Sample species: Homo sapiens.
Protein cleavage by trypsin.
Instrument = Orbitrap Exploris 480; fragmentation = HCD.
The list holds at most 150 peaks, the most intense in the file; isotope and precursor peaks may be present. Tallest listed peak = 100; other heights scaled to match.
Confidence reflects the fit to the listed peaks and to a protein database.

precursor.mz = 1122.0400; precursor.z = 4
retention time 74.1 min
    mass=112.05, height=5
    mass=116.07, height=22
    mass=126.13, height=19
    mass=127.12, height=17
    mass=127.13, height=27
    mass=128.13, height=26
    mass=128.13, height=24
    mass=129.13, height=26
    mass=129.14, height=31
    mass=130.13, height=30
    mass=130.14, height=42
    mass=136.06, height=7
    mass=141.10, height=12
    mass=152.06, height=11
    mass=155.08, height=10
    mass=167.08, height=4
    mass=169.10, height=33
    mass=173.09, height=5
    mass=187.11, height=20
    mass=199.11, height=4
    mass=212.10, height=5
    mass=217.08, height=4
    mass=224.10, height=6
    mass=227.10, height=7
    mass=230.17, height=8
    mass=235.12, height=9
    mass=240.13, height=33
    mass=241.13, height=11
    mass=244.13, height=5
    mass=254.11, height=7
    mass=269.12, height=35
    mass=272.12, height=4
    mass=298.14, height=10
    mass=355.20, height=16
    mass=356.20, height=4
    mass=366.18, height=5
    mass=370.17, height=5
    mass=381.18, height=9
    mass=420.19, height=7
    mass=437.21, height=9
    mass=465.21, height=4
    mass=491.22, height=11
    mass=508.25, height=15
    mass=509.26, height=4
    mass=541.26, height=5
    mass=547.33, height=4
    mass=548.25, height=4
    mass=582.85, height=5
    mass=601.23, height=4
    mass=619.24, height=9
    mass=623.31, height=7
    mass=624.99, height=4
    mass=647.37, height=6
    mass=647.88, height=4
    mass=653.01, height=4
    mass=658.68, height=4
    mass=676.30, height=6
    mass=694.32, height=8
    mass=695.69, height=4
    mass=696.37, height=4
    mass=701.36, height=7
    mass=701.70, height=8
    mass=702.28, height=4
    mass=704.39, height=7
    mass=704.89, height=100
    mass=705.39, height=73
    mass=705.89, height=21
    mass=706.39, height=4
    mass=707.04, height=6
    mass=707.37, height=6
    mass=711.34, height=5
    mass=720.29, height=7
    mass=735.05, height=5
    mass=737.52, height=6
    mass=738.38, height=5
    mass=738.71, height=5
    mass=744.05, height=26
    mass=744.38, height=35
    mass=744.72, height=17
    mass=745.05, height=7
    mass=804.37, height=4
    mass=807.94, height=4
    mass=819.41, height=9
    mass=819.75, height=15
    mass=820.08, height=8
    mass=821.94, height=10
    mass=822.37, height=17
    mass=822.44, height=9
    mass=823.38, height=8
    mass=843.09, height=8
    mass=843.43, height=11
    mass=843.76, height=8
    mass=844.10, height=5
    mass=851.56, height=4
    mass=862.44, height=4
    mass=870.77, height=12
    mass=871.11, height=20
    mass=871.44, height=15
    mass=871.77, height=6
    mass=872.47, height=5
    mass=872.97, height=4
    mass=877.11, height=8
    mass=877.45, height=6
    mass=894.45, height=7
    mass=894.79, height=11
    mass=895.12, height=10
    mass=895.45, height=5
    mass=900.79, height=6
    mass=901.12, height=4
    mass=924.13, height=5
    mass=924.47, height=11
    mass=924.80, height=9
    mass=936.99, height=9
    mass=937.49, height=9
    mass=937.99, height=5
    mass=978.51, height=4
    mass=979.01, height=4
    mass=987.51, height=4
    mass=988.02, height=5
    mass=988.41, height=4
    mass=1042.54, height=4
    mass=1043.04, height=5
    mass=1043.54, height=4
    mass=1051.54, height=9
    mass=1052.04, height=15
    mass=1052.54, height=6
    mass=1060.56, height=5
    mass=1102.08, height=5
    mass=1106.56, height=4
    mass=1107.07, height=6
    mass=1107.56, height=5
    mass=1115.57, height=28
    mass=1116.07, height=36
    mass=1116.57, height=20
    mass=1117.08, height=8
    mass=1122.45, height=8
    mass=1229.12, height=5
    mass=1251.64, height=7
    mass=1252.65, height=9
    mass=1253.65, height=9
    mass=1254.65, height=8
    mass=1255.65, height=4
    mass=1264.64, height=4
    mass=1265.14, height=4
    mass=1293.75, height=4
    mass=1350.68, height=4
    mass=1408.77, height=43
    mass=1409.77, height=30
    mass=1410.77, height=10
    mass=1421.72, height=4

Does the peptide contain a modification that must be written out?
Yes (a TMTpro tag on the N-terminus and a TMTpro tag on K1).

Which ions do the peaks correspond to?
y1 = 116.07 | reporter = 126.13 | reporter = 127.12 | reporter = 127.13 | reporter = 128.13 | reporter = 128.13 | reporter = 129.13 | reporter = 129.14 | reporter = 130.13 | reporter = 130.14 | internal PG = 155.08 | y2-H2O = 169.10 | internal AT = 173.09 | y2 = 187.11 | internal TP = 199.11 | internal NP = 212.10 | internal TD = 217.08 | internal PE = 227.10 | internal PH = 235.12 | y3-H2O = 240.13 | internal ATA = 244.13 | internal PSS-H2O = 254.11 | internal PGN = 269.12 | internal PSS = 272.12 | internal PEA = 298.14 | y4 = 355.20 | y4+i = 356.20 | internal PGNP = 366.18 | internal TPGN = 370.17 | internal PGNPA = 437.21 | internal PHTE = 465.21 | internal PGNPAA = 508.25 | internal PGNPAA+i = 509.26 | internal PEATAA = 541.26 | b5²⁺ = 547.33 | b6²⁺ = 582.85 | internal PSSMTD = 619.24 | y7 = 623.31 | b12³⁺ = 624.99 | b7²⁺ = 647.37 | b7²⁺+i = 647.88 | b13³⁺ = 658.68 | internal PHTETQ = 694.32 | b8-NH3²⁺ = 696.37 | b14³⁺ = 701.36 | b14³⁺+i = 701.70 | b8²⁺ = 704.89 | b8²⁺+i = 705.39 | b8²⁺+2i = 705.89 | b8²⁺+3i = 706.39 | b1 = 737.52 | b15³⁺ = 744.05 | b15³⁺+i = 744.38 | b15³⁺+2i = 744.72 | b15³⁺+3i = 745.05 | b17³⁺ = 819.41 | b17³⁺+i = 819.75 | b17³⁺+2i = 820.08 | b10²⁺ = 821.94 | b10²⁺+i = 822.44 | b18³⁺ = 843.09 | b18³⁺+i = 843.43 | b18³⁺+2i = 843.76 | b18³⁺+3i = 844.10 | b2 = 851.56 | b11²⁺ = 872.47 | b11²⁺+i = 872.97 | b21³⁺ = 924.13 | b21³⁺+i = 924.47 | b21³⁺+2i = 924.80 | b12²⁺ = 936.99 | b12²⁺+i = 937.49 | b12²⁺+2i = 937.99 | b13-H2O²⁺ = 978.51 | b13-H2O²⁺+i = 979.01 | b13²⁺ = 987.51 | b13²⁺+i = 988.02 | b14-H2O²⁺ = 1042.54 | b14-H2O²⁺+i = 1043.04 | b14-H2O²⁺+2i = 1043.54 | b14²⁺ = 1051.54 | b14²⁺+i = 1052.04 | b14²⁺+2i = 1052.54 | b15-H2O²⁺ = 1106.56 | b15-NH3²⁺ = 1107.07 | b15-NH3²⁺+i = 1107.56 | b15²⁺ = 1115.57 | b15²⁺+i = 1116.07 | b15²⁺+2i = 1116.57 | b15²⁺+3i = 1117.08 | b7 = 1293.75 | b8 = 1408.77 | b8+i = 1409.77 | b8+2i = 1410.77

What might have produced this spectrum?
[+304.2071]-K[+304.2071]NAGNAEDPHTETQQPEATAAATSNPSSMTDTPGNPAAP
Probability correct: 99%